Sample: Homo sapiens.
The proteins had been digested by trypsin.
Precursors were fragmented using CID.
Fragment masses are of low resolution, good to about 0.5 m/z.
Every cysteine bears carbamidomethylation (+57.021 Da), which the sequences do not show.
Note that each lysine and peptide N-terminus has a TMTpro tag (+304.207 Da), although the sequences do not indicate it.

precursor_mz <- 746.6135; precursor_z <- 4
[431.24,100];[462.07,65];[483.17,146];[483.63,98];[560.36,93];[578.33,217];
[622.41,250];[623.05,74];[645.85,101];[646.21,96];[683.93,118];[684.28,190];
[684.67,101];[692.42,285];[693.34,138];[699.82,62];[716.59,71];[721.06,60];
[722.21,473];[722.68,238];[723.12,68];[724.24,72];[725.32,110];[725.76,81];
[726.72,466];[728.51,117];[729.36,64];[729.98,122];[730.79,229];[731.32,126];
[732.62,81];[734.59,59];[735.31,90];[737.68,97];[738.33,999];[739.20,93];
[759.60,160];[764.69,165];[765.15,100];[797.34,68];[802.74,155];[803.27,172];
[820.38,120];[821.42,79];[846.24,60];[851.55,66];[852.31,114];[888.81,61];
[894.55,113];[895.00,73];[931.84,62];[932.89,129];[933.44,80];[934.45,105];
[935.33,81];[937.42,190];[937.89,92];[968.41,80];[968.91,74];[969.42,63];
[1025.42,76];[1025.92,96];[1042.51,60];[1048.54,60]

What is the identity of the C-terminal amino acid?
R (arginine).

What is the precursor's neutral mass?
2982.425 Da, where the mass equals 4 times (m/z − 1.00728).

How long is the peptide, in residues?
19 amino acid residues.

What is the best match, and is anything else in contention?
RKEYM(ox)DACGEANNQNFQQR (99%)

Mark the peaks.
b13³⁺ (722.21), y5 (692.42), y4 (578.33), y5 M+1 (693.34), b10²⁺ (932.89), y6 (820.38), y7 (934.45), y3 (431.24), b12²⁺ (1025.92), y9²⁺ or y4-H2O (560.36), b11²⁺ (968.41), y6 M+1 (821.42), y8 (1048.54)

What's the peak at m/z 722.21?
At m/z 722.21 the ion is b13³⁺, which denotes the first 13 residues (RKEYMDACGEANN), charge 3+.

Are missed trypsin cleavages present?
Yes, 2; the enzyme did not cut after R1 and K2.